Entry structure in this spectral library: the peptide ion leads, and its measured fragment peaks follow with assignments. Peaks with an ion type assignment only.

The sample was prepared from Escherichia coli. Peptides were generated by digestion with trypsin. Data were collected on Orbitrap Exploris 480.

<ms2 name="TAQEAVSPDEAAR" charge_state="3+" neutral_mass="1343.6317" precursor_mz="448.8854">
<mz>317.195 329.661 430.198 446.235 501.227 561.263 658.313 745.347</mz>
<height>23.63 84.50 23.22 55.59 28.70 56.66 100.00 37.73</height>
<annotation>"y3" "y6++" "b4" "y4" "b5" "y5" "y6" "y7"</annotation>
</ms2>
Match probability: 99%

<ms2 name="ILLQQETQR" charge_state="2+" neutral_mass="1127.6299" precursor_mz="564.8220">
<mz>404.226 533.274 661.324 789.389 902.461 1015.554</mz>
<height>24.08 22.00 45.18 67.78 100.00 22.66</height>
<annotation>"y3" "y4" "y5" "y6" "y7" "y8"</annotation>
</ms2>
Match probability: 99%

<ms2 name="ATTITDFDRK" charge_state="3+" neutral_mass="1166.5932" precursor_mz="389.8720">
<mz>256.131 283.159 303.214 340.670 382.194 418.241 447.740 489.257 498.261 548.786 565.307 680.336 763.374 781.383 894.465</mz>
<height>2.78 16.06 13.83 2.51 5.17 11.36 13.51 6.23 10.50 5.20 23.72 26.28 4.10 100.00 12.07</height>
<annotation>"b3-H2O" "y4++" "y2" "y5++" "y6-H2O++" "y3" "y7++" "y8-H2O++" "y8++" "y9++" "y4" "y5" "y6-H2O" "y6" "y7"</annotation>
</ms2>
Match probability: 99%